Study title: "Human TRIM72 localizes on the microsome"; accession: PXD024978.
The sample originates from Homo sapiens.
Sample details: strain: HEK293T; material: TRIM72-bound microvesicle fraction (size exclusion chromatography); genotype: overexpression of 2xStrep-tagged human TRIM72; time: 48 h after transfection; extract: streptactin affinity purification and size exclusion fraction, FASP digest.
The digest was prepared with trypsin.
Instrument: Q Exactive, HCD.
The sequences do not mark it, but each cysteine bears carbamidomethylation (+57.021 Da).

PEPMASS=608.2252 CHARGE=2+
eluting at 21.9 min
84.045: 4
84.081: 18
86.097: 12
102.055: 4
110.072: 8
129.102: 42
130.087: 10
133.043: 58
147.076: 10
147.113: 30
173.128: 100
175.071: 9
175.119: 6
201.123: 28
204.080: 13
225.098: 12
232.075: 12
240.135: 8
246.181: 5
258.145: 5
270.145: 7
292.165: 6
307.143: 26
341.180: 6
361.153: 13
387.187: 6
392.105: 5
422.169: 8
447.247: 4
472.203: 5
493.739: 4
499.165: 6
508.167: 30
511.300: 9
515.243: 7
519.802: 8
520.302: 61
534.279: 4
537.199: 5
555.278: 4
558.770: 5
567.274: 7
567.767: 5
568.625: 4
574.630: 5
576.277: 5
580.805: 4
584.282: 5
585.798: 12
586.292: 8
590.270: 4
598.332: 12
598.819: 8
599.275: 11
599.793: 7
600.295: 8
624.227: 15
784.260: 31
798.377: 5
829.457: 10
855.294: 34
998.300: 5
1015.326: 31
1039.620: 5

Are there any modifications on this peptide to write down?
No, none to report.

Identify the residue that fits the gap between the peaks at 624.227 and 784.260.
The match is cysteine (C) with carbamidomethylation: gap 160.033, residue mass 160.031.

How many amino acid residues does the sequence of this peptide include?
The peptide is 10 residues long.

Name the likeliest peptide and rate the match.
* SLCACSDDCK 99%

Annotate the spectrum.
84.08 = imm K-17; 86.10 = imm L/I; 129.10 = y1-18; 130.09 = y1-17; 133.04 = imm C(cam); 147.11 = y1; 173.13 = a2; 201.12 = b2; 204.08 = CA-28 internal; 232.08 = CA internal; 307.14 = y2; 361.15 = b3; 392.11 = CAC internal; 422.17 = y3; 499.17 = y8-18(2+); 508.17 = y8(2+); 537.20 = y4; 624.23 = y5; 784.26 = y6; 855.29 = y7; 998.30 = y8-17; 1015.33 = y8

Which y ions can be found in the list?
y1, y2, y3, y4, y5, y6, y7 and y8.

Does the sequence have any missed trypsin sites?
No site was missed.

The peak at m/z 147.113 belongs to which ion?
The ion at m/z 147.113 is y1, corresponding to the last residue (K), charge 1+.